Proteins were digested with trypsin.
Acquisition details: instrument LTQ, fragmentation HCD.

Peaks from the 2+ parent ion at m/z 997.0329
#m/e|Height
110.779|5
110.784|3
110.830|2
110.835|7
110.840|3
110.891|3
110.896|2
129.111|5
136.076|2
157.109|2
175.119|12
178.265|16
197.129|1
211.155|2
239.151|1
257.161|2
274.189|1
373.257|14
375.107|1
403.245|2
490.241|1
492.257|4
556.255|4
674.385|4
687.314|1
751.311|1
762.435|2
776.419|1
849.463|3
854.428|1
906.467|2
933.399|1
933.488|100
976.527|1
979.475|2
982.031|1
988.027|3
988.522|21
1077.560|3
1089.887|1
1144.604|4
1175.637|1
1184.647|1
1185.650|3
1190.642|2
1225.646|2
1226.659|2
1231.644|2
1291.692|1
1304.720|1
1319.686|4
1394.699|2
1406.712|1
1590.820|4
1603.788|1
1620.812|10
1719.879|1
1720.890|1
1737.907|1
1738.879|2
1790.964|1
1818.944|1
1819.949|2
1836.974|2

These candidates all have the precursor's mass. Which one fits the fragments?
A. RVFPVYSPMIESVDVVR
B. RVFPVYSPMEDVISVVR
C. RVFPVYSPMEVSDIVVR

Candidate A.

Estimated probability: 0.99
Annotated peaks:
y1	175.119
y2	274.189
y3	373.257
y6	674.385
y10	1144.604
y11	1231.644
y12	1394.699
y14	1590.820
y15	1737.907
y16	1836.974
b3	403.245
b6	762.435
b7	849.463
b9	1077.560
b10	1190.642
b11	1319.686
b12	1406.712
b14	1620.812
b15	1719.879
b16	1818.944
y1-18	157.109
y2-17	257.161
y16-17	1819.949
b2-17	239.151
b14-17	1603.788
a11	1291.692
a16	1790.964
precursor-18^2+	988.027
precursor-17^2+	988.522
immonium Y	136.076
b15 iso1	1720.890